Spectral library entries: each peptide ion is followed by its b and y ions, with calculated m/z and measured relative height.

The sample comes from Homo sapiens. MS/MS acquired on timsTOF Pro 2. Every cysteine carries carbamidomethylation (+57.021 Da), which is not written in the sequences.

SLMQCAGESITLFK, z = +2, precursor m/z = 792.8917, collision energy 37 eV
965.530: 999 (y_9+)
894.493: 840 (y_8+)
407.265: 480 (y_3+)
332.164: 475 (b_3+)
708.429: 464 (y_6+)
294.181: 431 (y_2+)
1125.561: 393 (y_10+)
691.290: 371 (b_6+)
837.472: 360 (y_7+)
201.123: 328 (b_2+)
621.397: 322 (y_5+)
748.312: 306 (b_7+)
877.354: 284 (b_8+)
1178.518: 284 (b_11+)
460.222: 262 (b_4+)
1077.470: 246 (b_10+)
1253.620: 218 (y_11+)
1384.660: 218 (y_12+)
508.313: 197 (y_4+)
964.386: 136 (b_9+)
620.253: 49 (b_5+)

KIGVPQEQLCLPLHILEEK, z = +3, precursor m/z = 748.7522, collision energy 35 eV
398.276: 999 (b_4+)
923.990: 796 (y_15++)
978.562: 597 (y_8+)
623.388: 419 (b_6+)
577.305: 415 (b_10++)
811.435: 415 (y_13++)
920.529: 411 (b_16++)
985.051: 398 (b_17++)
633.847: 385 (b_11++)
1058.577: 334 (y_18++)
405.198: 326 (y_3+)
497.290: 322 (b_9++)
993.573: 318 (b_9+)
518.282: 313 (y_4+)
626.342: 305 (y_10++)
1153.603: 305 (b_10+)
738.916: 296 (b_13++)
768.425: 271 (y_6+)
1002.035: 271 (y_17++)
881.509: 254 (y_7+)
1049.572: 237 (b_18++)
807.445: 233 (b_14++)
1621.862: 233 (y_13+)
242.186: 212 (b_2+)
489.785: 207 (y_8++)
631.366: 207 (y_5+)
875.464: 199 (y_14++)
1251.677: 190 (y_10+)
880.489: 169 (b_8+)
276.155: 165 (y_2+)
1266.688: 165 (b_11+)
863.987: 140 (b_15++)
546.327: 89 (y_9++)
1091.646: 85 (y_9+)
752.430: 47 (b_7+)

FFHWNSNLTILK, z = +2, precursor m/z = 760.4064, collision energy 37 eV
260.197: 999 (y_2+)
732.325: 972 (b_5+)
618.282: 844 (b_4+)
432.203: 799 (b_3+)
902.531: 636 (y_8+)
1088.610: 590 (y_9+)
788.488: 572 (y_7+)
1147.532: 536 (b_9+)
373.281: 518 (y_3+)
819.357: 518 (b_6+)
474.329: 490 (y_4+)
933.400: 490 (b_7+)
587.413: 445 (y_5+)
295.144: 436 (b_2+)

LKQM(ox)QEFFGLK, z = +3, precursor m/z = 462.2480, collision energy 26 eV
464.287: 999 (y_4+)
317.218: 928 (y_3+)
774.381: 599 (b_6+)
611.355: 541 (y_5+)
370.245: 445 (b_3+)
636.326: 412 (y_10++)
260.197: 348 (y_2+)
1015.492: 271 (y_8+)
1125.540: 187 (b_9+)
740.398: 174 (y_6+)

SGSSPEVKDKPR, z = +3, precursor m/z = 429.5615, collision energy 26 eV
528.296: 999 (y_9++)
571.812: 920 (y_10++)
545.220: 815 (b_6+)
515.294: 727 (y_4+)
742.457: 719 (y_6+)
400.267: 701 (y_3+)
600.323: 692 (y_11++)
871.500: 535 (y_7+)
643.389: 526 (y_5+)
484.780: 456 (y_8++)
644.289: 368 (b_7+)
968.552: 307 (y_8+)
508.256: 184 (b_10++)

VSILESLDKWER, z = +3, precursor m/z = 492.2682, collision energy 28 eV
588.306: 999 (y_9++)
490.241: 654 (y_3+)
618.336: 479 (y_4+)
467.243: 452 (y_7++)
531.764: 426 (y_8++)
733.363: 354 (y_5+)
846.447: 354 (y_6+)
1062.521: 350 (y_8+)
688.364: 314 (y_11++)
644.848: 273 (y_10++)
933.479: 242 (y_7+)
1175.605: 233 (y_9+)
542.318: 184 (b_5+)

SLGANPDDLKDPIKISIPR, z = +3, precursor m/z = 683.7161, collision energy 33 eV
803.962: 999 (y_14++)
258.145: 779 (b_3+)
272.172: 704 (y_2+)
385.256: 622 (y_3+)
860.983: 597 (y_15++)
925.013: 597 (y_17++)
583.866: 553 (y_10++)
732.888: 547 (b_14++)
519.819: 521 (y_9++)
585.372: 521 (y_5+)
462.305: 509 (y_8++)
697.922: 509 (y_12++)
896.502: 502 (y_16++)
923.604: 496 (y_8+)
357.237: 478 (y_6++)
1394.837: 471 (y_12+)
640.408: 452 (y_11++)
755.435: 446 (y_13++)
472.288: 415 (y_4+)
1166.726: 383 (y_10+)
1011.511: 327 (b_10+)
1038.631: 289 (y_9+)
826.551: 276 (y_7+)
443.225: 245 (b_5+)
1279.810: 214 (y_11+)
713.467: 138 (y_6+)
1126.537: 138 (b_11+)
770.332: 88 (b_8+)